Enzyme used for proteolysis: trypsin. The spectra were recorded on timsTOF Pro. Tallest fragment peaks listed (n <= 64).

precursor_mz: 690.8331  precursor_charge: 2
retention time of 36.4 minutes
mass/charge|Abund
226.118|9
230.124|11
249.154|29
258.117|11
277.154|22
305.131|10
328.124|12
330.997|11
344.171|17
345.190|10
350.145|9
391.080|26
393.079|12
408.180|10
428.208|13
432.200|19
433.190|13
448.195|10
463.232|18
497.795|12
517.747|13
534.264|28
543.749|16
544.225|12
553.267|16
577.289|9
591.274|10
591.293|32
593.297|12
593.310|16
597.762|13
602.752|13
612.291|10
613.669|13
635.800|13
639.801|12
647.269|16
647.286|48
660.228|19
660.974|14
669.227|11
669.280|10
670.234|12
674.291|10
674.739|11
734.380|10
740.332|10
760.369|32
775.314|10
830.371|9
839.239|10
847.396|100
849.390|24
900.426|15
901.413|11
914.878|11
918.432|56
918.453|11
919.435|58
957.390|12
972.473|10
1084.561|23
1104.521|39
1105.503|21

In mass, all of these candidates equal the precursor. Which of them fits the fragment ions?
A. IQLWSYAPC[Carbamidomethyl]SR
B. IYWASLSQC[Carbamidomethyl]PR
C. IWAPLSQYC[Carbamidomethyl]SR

B fits best.

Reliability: almost certain
Explained peaks:
a2: 249.154
b2: 277.154
y3: 432.200
b3: 463.232
b4: 534.264
y9-18^2: 543.749
y5: 647.286
b6: 734.380
y6: 760.369
y7-17: 830.371
y7: 847.396
y8-18: 900.426
y8-17: 901.413
y8: 918.453
y9: 1104.521